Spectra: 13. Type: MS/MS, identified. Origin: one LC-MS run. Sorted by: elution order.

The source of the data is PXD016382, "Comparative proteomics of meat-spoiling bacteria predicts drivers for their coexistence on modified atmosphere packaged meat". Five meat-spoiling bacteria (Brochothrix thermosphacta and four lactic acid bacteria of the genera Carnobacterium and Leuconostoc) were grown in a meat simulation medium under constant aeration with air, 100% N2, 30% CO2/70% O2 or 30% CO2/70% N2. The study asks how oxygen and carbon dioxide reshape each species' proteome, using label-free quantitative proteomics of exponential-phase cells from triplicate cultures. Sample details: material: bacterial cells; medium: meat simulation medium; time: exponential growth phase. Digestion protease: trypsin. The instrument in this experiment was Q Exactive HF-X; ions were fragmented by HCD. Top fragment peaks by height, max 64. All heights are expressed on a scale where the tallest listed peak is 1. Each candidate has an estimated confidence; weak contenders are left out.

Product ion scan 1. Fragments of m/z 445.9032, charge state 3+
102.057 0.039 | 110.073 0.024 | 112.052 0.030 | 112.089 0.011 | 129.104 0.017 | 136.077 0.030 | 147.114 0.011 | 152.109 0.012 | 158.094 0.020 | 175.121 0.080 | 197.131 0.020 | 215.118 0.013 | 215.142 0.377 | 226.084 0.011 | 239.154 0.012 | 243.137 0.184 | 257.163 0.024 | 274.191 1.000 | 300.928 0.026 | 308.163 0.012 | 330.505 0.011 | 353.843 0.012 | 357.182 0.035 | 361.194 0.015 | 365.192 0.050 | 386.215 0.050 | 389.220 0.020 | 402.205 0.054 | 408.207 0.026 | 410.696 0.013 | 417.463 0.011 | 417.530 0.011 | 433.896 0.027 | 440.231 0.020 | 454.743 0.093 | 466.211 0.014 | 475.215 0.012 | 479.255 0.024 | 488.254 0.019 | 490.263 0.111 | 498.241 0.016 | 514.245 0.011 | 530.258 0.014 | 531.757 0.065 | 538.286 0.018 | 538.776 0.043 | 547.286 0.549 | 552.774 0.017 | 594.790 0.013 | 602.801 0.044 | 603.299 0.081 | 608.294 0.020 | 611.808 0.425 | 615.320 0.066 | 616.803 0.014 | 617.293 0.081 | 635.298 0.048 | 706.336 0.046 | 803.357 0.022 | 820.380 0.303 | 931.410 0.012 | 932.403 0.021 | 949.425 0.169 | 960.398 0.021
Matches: {"LENAHRPEDVR": "99%"}
Precursor error: +13.9 ppm
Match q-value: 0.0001
What each peak is: {"102.06": "immonium E", "110.07": "immonium H", "112.09": "immonium R-NH3", "158.09": "y1-NH3", "175.12": "y1", "215.14": "a2", "243.14": "b2", "257.16": "y2-NH3", "274.19": "y2", "308.16": "y5(2+)", "357.18": "b3", "361.19": "b6(2+)", "365.19": "y9(3+)", "386.22": "y6(2+)", "389.22": "y3", "408.21": "y10(3+)", "440.23": "precursor-NH3(3+)", "454.74": "y7(2+)", "479.26": "int NAHR", "490.26": "y8(2+)", "498.24": "int RPED", "531.76": "b9(2+)", "538.29": "y9-H2O(2+)", "538.78": "y9-NH3(2+)", "547.29": "y9(2+)", "602.80": "y10-H2O(2+)", "603.30": "y10-NH3(2+)", "611.81": "y10(2+)", "615.32": "y5"}

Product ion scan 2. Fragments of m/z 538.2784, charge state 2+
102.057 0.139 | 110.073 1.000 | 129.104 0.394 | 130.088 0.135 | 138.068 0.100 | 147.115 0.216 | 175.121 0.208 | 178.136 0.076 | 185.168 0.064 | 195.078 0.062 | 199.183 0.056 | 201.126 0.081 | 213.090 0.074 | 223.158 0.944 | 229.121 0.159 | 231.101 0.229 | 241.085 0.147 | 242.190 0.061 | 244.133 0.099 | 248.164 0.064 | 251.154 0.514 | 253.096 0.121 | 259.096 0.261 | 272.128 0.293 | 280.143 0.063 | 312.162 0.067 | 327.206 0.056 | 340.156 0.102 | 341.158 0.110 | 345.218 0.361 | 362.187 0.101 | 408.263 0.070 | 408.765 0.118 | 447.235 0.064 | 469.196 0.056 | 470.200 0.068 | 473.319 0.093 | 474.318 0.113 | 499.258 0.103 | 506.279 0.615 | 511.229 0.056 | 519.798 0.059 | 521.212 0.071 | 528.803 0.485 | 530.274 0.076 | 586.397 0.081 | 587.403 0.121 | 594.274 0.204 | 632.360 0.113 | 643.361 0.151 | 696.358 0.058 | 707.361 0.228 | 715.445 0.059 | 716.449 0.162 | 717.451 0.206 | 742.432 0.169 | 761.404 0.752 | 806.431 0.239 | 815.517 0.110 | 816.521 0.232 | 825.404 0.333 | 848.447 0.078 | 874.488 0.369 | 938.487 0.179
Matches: {"HIEM[Oxidation]QVFR": "99%"}
Precursor error: +13.2 ppm
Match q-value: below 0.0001
What each peak is: {"102.06": "immonium E", "110.07": "immonium H", "175.12": "y1", "223.16": "a2", "251.15": "b2", "362.19": "b3-H2O", "506.28": "precursor-CH4SO(2+)", "632.36": "y5-CH4SO", "696.36": "y5", "761.40": "y6-CH4SO", "825.40": "y6", "874.49": "y7-CH4SO", "938.49": "y7"}

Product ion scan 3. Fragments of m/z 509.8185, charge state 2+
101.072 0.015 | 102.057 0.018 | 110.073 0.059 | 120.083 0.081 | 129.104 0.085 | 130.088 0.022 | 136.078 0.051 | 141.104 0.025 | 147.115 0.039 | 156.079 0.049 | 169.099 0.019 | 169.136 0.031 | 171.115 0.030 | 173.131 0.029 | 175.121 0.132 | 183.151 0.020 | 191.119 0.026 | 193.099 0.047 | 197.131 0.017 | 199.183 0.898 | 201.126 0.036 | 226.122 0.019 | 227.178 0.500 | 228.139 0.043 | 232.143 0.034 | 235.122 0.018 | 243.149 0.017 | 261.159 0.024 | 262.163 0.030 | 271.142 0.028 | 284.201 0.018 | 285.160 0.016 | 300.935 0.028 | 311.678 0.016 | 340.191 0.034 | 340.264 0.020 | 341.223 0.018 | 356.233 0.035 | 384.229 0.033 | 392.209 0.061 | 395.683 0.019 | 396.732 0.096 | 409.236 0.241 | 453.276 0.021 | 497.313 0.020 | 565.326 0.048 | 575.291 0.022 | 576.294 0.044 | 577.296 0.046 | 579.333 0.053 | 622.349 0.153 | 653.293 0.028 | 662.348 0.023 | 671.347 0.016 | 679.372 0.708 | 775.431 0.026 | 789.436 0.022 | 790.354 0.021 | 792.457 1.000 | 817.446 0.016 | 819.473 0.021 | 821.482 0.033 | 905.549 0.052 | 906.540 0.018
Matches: {"IILGGGVPHR": "99%"}
Precursor error: +13.8 ppm
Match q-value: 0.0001
What each peak is: {"110.07": "immonium H", "169.14": "int VP-CO", "171.12": "int LG", "175.12": "y1", "197.13": "int VP", "199.18": "a2", "227.18": "b2", "228.14": "int LGG", "235.12": "int PH", "271.14": "int GGGV", "284.20": "int ILG", "285.16": "int LGGG", "311.68": "y6(2+)", "340.19": "y7(2+)", "340.26": "b3", "341.22": "int ILGG", "392.21": "y3-NH3", "396.73": "y8(2+)", "409.24": "y3", "453.28": "y9(2+)", "565.33": "y5", "622.35": "y6", "662.35": "y7-NH3", "679.37": "y7", "775.43": "y8-NH3", "792.46": "y8", "905.55": "y9"}

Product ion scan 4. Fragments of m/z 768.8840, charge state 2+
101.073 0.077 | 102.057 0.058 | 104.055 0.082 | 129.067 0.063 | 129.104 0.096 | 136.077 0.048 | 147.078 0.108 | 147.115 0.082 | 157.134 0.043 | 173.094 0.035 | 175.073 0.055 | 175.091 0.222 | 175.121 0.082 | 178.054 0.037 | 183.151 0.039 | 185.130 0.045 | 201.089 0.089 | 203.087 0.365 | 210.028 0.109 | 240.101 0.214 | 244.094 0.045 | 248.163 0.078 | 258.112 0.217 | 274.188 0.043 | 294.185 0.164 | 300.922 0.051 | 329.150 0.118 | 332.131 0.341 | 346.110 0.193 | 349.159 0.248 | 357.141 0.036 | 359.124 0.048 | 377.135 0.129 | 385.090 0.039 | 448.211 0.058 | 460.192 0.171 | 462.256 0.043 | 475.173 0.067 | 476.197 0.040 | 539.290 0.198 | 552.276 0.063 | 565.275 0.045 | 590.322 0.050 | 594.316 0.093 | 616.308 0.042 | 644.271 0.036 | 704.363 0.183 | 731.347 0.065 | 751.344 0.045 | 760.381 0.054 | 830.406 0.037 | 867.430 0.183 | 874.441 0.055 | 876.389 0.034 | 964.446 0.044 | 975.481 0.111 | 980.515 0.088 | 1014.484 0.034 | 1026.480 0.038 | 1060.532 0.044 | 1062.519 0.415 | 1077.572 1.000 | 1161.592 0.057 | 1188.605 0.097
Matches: {"MAEQPLYNQDVTK": "99%"}
Precursor error: +15.9 ppm
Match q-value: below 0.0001
What each peak is: {"101.07": "immonium Q", "102.06": "immonium E", "104.06": "immonium M", "129.10": "y1-H2O", "136.08": "immonium Y", "147.12": "y1", "173.09": "int AE-CO", "175.09": "a2", "201.09": "int AE", "203.09": "b2", "240.10": "int EQ-H2O", "244.09": "int QD", "248.16": "y2", "258.11": "int EQ", "329.15": "int AEQ", "332.13": "b3", "460.19": "b4", "462.26": "y4", "539.29": "y9(2+)", "590.32": "y5", "594.32": "y10-H2O(2+)", "704.36": "y6", "731.35": "int PLYNQD", "867.43": "y7", "980.52": "y8", "1077.57": "y9", "1188.61": "y10-NH3"}
Looks chimeric with: SSSDVSTNDELEVR (2+, m/z 769.36): b2 175.07, y1 175.12, y2 274.19, b4 377.14, y7 874.44, y8 975.48, y9 1062.52, y10 1161.59

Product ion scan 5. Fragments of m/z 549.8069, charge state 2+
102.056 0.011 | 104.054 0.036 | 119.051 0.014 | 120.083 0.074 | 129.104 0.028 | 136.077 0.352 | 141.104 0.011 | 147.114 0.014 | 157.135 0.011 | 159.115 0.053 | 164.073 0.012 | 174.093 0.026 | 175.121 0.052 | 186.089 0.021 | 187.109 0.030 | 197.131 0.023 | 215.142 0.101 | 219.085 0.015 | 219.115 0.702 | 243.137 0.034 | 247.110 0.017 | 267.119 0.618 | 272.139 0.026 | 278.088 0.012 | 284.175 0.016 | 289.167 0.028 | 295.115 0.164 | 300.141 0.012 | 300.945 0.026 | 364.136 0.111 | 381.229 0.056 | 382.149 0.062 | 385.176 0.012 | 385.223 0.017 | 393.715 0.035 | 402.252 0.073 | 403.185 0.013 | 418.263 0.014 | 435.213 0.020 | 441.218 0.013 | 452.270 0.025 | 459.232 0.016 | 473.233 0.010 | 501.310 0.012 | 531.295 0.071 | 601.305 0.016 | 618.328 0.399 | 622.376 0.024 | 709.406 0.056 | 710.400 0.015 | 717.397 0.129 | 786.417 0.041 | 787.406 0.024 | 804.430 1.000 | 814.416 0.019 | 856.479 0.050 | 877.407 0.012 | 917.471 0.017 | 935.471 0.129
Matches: {"EIFSAVAPHK": "90%"}
Precursor error: +11.2 ppm
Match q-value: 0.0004
What each peak is: {"102.06": "a1", "120.08": "immonium F", "129.10": "y1-H2O", "147.11": "y1", "215.14": "a2", "243.14": "b2", "284.18": "y2", "381.23": "y3", "452.27": "y4", "459.23": "b4-H2O", "622.38": "y6", "709.41": "y7", "856.48": "y8"}
Looks chimeric with: YMSVSEINR (2+, m/z 549.77): y1 175.12, y2 289.17, b2 295.12, b3 382.15, y3 402.25, y4 531.30, y5 618.33, y6 717.40, y7 804.43, y8 935.47

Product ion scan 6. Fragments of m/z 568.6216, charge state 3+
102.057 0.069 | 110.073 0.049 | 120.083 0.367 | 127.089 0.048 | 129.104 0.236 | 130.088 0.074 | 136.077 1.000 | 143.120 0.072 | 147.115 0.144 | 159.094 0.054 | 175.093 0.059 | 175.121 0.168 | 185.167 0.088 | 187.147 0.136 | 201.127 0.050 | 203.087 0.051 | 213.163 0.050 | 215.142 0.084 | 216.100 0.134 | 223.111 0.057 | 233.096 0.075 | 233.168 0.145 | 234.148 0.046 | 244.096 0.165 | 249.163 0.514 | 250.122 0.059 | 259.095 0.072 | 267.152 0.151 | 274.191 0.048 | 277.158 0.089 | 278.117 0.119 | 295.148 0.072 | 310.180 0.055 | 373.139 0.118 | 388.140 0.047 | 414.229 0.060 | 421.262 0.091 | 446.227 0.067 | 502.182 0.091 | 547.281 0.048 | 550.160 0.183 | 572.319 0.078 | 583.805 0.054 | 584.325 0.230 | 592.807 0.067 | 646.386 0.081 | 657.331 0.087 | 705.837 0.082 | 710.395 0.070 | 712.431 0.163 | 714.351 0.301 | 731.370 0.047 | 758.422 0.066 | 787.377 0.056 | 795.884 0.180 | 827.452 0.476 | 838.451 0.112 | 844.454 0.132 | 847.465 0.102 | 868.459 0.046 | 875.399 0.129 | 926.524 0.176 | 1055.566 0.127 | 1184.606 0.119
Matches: {"IYDEEEVNKYFVR": "99%"}
Precursor error: +13.3 ppm
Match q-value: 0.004
What each peak is: {"102.06": "immonium E", "120.08": "immonium F", "136.08": "immonium Y", "175.12": "y1", "249.16": "a2", "274.19": "y2", "277.16": "b2", "388.14": "int EEE", "421.26": "y3", "583.81": "y9-NH3(2+)", "584.33": "y4", "705.84": "y11-NH3(2+)", "714.35": "y11(2+)", "787.38": "y12-NH3(2+)", "795.88": "y12(2+)"}

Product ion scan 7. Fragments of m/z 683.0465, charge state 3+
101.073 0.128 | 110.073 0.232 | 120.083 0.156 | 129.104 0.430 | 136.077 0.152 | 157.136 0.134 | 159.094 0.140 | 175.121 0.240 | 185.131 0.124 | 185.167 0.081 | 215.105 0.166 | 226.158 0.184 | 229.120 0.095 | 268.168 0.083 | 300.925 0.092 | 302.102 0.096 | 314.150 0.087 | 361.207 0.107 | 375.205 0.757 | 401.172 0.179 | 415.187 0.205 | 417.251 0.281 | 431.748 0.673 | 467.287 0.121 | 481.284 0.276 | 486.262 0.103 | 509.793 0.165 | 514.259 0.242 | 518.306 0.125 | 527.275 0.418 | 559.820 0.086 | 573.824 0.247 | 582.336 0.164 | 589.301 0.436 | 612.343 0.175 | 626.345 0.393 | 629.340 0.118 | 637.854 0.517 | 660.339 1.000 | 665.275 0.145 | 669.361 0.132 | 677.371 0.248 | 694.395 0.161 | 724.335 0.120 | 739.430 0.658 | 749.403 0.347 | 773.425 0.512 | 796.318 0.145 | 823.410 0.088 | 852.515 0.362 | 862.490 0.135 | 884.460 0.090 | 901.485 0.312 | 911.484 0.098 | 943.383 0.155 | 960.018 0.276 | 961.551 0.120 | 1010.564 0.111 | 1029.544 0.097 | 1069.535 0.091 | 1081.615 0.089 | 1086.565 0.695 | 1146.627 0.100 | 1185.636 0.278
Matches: {"KPDLSAHLVGQQIAGDLER": "99%"}
Precursor error: +15.6 ppm
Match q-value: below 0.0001
What each peak is: {"101.07": "immonium Q", "110.07": "immonium H", "157.14": "int IA-CO", "175.12": "y1", "185.13": "int IA", "226.16": "b2", "229.12": "int DL", "314.15": "int GQQ", "375.21": "b7(2+)", "415.19": "int GDLE", "417.25": "y3", "431.75": "b8(2+)", "481.28": "b9(2+)", "509.79": "b10(2+)", "573.82": "b11(2+)", "589.30": "y5", "612.34": "b6", "629.34": "b12-NH3(2+)", "637.85": "b12(2+)", "660.34": "y6", "677.37": "precursor-NH3(3+)", "694.40": "b13(2+)", "749.40": "b7", "773.43": "y7", "862.49": "b8", "884.46": "y8-NH3", "901.49": "y8", "911.48": "y17(2+)", "960.02": "y18(2+)", "961.55": "b9", "1029.54": "y9", "1069.54": "y10-NH3", "1086.57": "y10", "1185.64": "y11"}
Looks chimeric with: VDADLIIVGAHSR (2+, m/z 683.39): b2 215.11, b4 401.17, b5 514.26, y5 527.28, y6 626.35, y7 739.43, y8 852.52

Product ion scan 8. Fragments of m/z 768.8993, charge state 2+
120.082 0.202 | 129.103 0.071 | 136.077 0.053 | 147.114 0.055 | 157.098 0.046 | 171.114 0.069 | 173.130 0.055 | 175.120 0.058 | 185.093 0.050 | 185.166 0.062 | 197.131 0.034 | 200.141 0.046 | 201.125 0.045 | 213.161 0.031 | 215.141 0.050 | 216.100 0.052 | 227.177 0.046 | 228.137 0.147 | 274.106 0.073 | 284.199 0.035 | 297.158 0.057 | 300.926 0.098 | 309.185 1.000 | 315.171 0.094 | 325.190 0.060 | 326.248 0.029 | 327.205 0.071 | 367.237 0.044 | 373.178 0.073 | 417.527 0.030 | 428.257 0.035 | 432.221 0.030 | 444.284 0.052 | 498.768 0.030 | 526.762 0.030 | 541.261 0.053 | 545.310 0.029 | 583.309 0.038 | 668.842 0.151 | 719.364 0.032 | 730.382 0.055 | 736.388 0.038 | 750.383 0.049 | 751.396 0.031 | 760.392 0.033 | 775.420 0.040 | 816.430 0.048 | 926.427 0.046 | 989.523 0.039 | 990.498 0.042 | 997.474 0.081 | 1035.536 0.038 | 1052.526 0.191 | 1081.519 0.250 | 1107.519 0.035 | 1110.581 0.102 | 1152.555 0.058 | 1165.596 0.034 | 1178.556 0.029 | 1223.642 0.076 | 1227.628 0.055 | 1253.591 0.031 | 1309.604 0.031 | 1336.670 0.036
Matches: {"VTPSYDVDLTVEAK": "90%"}
Precursor error: +7.9 ppm
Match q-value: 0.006
What each peak is: {"129.10": "y1-H2O", "136.08": "immonium Y", "147.11": "y1", "173.13": "a2", "200.14": "y2-H2O", "201.13": "b2", "428.26": "y4-H2O", "668.84": "y12(2+)", "719.36": "y13(2+)", "760.39": "precursor-NH3(2+)", "775.42": "y7", "989.52": "y9", "1336.67": "y12"}

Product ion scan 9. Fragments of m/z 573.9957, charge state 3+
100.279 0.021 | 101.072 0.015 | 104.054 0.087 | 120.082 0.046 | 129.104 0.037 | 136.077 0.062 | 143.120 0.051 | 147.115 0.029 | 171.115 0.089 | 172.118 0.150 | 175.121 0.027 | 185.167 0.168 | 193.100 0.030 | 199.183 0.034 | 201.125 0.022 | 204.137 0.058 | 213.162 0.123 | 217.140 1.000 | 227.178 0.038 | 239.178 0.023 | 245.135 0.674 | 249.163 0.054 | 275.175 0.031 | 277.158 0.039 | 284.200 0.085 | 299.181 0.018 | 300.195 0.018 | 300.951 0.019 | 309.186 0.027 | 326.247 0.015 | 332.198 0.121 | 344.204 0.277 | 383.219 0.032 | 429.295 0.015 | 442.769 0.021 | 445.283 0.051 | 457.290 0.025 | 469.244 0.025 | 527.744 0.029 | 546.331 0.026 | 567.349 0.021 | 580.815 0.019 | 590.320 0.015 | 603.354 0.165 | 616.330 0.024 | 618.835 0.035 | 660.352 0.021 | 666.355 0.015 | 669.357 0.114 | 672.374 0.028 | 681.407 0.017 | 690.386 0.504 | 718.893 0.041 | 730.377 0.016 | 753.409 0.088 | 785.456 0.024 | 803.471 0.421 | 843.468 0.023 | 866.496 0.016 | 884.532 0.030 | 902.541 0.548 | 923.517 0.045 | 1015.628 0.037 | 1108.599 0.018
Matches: {"VALVTGAGQGIGEAIAHR": "90%"}
Precursor error: +13.1 ppm
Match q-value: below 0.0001
What each peak is: {"101.07": "immonium Q", "143.12": "a2", "171.12": "b2", "175.12": "y1", "284.20": "b3", "383.22": "y3", "567.35": "y5", "590.32": "y12(2+)", "618.84": "y13(2+)", "660.35": "y14-H2O(2+)", "669.36": "y14(2+)", "718.89": "y15(2+)", "753.41": "y7", "866.50": "y8", "923.52": "y9", "1108.60": "y11"}
Looks chimeric with: MIVLSGTIGAGK (2+, m/z 573.84): y1 147.12, y2 204.14, b2 245.14, y3 275.18, y4 332.20, b3 344.20, y5 445.28, b4 457.29, y6 546.33, y7 603.35, y8 690.39, y9 803.47, y10 902.54, y11 1015.63

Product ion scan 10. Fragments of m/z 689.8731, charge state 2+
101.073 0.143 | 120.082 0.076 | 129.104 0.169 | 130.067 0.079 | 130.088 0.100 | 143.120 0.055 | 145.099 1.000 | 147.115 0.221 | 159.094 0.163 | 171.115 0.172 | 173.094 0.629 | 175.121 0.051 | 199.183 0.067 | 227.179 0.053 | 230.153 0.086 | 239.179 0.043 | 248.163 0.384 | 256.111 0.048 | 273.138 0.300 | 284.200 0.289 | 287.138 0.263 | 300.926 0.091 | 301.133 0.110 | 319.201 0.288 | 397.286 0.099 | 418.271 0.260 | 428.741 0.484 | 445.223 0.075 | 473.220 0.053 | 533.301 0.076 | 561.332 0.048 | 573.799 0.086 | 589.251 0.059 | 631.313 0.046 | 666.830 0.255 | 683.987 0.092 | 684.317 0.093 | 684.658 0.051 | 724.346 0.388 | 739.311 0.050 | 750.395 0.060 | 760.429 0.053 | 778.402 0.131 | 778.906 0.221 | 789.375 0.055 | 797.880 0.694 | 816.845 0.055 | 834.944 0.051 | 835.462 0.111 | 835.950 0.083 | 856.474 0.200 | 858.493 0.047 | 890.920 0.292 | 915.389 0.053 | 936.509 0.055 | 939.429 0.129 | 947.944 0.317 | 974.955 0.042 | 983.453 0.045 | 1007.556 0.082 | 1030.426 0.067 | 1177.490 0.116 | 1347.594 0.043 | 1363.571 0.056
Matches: {"VGSQAEFVSVDLK": "90%"}
Precursor error: +12.8 ppm
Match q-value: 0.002
What each peak is: {"120.08": "immonium F", "129.10": "a2", "130.09": "y1-NH3", "147.12": "y1", "561.33": "y5", "631.31": "y12-H2O(2+)", "936.51": "y8", "1007.56": "y9"}

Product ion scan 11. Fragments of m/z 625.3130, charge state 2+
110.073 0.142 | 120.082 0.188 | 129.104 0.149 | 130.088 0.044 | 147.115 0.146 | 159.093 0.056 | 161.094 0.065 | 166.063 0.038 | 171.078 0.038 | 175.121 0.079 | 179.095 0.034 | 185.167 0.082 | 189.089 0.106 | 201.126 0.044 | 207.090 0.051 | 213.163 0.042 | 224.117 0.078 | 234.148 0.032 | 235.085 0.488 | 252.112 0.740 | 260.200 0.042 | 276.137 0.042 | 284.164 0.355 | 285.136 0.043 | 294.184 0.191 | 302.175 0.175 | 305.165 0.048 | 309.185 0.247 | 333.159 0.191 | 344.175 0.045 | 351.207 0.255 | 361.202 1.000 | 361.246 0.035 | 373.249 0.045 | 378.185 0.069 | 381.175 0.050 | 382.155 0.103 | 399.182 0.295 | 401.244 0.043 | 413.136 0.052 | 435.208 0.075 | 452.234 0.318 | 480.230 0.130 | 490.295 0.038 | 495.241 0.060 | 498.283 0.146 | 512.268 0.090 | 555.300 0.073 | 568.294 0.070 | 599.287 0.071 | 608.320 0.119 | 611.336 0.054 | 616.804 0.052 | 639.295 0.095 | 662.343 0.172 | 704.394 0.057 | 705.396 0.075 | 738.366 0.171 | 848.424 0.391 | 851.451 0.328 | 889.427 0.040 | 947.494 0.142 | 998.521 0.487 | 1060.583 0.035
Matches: {"NHFLVYDWR": "90%"}
Precursor error: +6.0 ppm
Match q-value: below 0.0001
What each peak is: {"110.07": "immonium H", "120.08": "immonium F", "159.09": "immonium W", "175.12": "y1", "185.17": "int LV-CO", "213.16": "int LV", "224.12": "a2", "235.09": "b2-NH3", "252.11": "b2", "285.14": "int HF", "344.18": "y2-NH3", "361.20": "y2", "381.18": "b3-H2O", "382.16": "b3-NH3", "399.18": "b3", "495.24": "b4-NH3", "512.27": "b4", "568.29": "y8(2+)", "611.34": "b5", "616.80": "precursor-NH3(2+)", "639.30": "y4", "738.37": "y5", "851.45": "y6", "889.43": "b7", "998.52": "y7"}
Looks chimeric with: TSLVWGDETIK (2+, m/z 624.84): y1 147.12, b2 189.09, y2 260.20, b3 302.18, y3 361.25, b4 401.24, y4 490.30, y6 662.34, y7 848.42, y8 947.49, y9 1060.58

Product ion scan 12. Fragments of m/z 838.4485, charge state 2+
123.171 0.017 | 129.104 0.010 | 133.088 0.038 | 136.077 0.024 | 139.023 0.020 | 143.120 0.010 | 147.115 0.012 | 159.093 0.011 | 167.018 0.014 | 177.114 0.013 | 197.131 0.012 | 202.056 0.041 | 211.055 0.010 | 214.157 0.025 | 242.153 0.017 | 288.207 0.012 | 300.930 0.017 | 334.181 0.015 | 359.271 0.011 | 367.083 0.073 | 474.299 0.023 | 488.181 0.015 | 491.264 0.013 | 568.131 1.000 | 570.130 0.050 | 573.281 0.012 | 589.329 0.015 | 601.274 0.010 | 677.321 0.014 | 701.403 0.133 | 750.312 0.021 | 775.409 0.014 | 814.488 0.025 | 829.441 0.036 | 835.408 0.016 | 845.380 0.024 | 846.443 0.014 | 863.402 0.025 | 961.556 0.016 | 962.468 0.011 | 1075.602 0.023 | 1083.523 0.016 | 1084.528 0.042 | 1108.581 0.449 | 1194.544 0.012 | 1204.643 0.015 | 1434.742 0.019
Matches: {"QLTEENFIPITNTR": "90%"}
Precursor error: +14.8 ppm
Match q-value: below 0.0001
What each peak is: {"214.16": "a2", "242.15": "b2", "491.26": "y4", "701.40": "y6", "814.49": "y7", "829.44": "precursor-H2O(2+)", "845.38": "b7-NH3", "961.56": "y8", "1075.60": "y9", "1204.64": "y10", "1434.74": "y12"}

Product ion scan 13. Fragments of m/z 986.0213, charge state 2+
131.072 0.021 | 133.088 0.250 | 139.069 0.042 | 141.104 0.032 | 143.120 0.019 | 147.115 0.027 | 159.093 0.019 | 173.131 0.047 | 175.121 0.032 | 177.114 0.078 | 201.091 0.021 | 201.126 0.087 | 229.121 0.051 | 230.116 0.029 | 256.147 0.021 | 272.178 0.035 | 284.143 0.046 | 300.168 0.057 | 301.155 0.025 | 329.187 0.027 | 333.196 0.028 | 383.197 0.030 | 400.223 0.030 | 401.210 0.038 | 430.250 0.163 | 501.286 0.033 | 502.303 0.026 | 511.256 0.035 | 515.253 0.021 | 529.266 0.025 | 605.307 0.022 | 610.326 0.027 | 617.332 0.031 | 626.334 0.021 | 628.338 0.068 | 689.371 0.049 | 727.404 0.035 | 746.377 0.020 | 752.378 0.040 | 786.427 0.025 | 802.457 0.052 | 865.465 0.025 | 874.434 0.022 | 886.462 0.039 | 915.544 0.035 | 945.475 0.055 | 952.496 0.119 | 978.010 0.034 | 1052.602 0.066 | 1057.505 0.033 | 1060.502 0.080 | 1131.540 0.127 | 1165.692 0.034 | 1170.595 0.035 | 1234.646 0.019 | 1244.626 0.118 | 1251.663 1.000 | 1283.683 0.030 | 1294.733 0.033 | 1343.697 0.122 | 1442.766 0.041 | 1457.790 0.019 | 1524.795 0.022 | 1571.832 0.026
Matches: {"DIATQVVIADAQEDDVLR": "99%"}
Precursor error: +16.4 ppm
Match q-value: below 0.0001
What each peak is: {"175.12": "y1", "201.13": "a2", "229.12": "b2", "301.16": "int ATQ", "329.19": "int TQV", "383.20": "b4-H2O", "400.22": "int ATQV", "401.21": "b4", "502.30": "y4", "511.26": "b5-H2O", "529.27": "b5", "610.33": "b6-H2O", "617.33": "y5", "628.34": "b6", "727.40": "b7", "746.38": "y6", "874.43": "y7", "945.48": "y8", "1060.50": "y9", "1131.54": "y10", "1244.63": "y11", "1343.70": "y12", "1442.77": "y13"}